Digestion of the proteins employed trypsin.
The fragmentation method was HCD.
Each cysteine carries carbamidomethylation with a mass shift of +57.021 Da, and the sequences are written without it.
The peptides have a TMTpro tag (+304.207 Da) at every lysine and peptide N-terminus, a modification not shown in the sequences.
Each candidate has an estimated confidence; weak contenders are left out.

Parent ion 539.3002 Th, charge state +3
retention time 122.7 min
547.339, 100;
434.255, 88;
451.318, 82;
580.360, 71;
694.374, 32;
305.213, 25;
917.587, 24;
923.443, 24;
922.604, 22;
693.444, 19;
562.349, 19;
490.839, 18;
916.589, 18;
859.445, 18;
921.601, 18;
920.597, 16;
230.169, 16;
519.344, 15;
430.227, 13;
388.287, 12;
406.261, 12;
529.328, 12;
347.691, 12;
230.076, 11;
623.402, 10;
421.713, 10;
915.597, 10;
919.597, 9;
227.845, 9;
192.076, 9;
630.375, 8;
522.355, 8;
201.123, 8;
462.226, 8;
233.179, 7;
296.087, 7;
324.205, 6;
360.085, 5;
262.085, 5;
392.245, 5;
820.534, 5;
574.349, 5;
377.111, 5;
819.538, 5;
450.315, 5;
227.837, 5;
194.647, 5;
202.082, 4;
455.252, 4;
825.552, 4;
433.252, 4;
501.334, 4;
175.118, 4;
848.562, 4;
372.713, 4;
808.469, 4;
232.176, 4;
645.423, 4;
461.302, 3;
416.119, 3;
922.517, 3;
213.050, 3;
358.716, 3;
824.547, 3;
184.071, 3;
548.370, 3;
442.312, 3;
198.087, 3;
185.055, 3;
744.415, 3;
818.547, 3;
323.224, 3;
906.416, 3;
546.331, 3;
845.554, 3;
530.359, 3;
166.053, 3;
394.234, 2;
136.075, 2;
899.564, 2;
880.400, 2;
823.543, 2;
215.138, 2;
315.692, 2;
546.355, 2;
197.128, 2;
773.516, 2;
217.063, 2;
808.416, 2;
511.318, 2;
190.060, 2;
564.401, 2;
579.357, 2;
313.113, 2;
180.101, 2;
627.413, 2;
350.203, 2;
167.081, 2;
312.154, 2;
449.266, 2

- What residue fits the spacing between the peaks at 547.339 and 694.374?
  Gap of 147.035 observed, consistent with residue mass 147.035 for methionine (M) with oxidation.

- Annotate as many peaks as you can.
  int ND-28 at 202.082; int ND at 230.076; int M[Oxidation]N at 262.085; cleaved tag at 305.213; int M[Oxidation]ND at 377.111; a1 at 406.261; b1 at 434.255; y1 at 451.318; a2 at 519.344; b2-18 at 529.328; b2 at 547.339; y2-18 at 562.349; y2 at 580.360; b3-64 at 630.375; y3 at 693.444; b3 at 694.374; b4-64 at 744.415; b4 at 808.416; y4 at 808.469; b5-64 at 859.445; b5-17 at 906.416; y5 at 922.517; b5 at 923.443

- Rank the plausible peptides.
  EIM[Oxidation]NDLEK
Estimated probability: 99%

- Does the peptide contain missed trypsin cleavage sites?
  No site was missed.

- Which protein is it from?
  DNA mismatch repair protein Msh2 (MSH2, P43246), residues 483 to 490.